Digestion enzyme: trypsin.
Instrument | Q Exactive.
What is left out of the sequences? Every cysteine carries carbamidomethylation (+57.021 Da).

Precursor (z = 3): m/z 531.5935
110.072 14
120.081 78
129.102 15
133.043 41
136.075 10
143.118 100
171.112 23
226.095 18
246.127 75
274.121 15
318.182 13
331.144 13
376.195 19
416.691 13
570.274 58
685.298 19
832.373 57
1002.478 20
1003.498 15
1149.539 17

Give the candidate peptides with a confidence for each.
1. AVCLFGIFDGHGGSR | very high

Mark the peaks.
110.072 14 imm. H
120.081 78 imm. F
129.102 15 unknown
133.043 41 imm. C(cam)
136.075 10 unknown
143.118 100 a2+
171.112 23 b2+
226.095 18 unknown
246.127 75 int. CL-CO
274.121 15 int. CL
318.182 13 int. LFG
331.144 13 b3+
376.195 19 y4+
416.691 13 y8++
570.274 58 y6+
685.298 19 y7+
832.373 57 y8+
1002.478 20 y10+
1003.498 15 unknown
1149.539 17 y11+

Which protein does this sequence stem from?
protein-serine/threonine phosphatase (LOC101250368, A0A3Q7FG56), residues 68 to 82.

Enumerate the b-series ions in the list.
b2 and b3.